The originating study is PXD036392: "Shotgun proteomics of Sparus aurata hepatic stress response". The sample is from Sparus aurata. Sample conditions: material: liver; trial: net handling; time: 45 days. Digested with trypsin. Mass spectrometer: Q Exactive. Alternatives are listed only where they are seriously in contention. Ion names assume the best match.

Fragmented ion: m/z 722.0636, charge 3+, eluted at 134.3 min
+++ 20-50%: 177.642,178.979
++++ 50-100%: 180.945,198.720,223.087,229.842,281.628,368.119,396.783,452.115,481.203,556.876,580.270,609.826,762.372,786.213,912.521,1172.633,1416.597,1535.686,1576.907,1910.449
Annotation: b3 (368.119) | b4 (481.203) | b5 (580.270) | b7-H2O (762.372) | y8 (912.521) | y10 (1172.633)
First choice: DHDLVISVLPYSFHPLIAK
ID confidence: probable
Calculated mass: 2163.1728 Da | Precursor error: -1.8 ppm | Matched intensity: 33% | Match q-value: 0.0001 | Protein: Alpha-aminoadipic semialdehyde synthase, mitochondrial (AASS, A0A671V437) | Observed mass: 2163.169 Da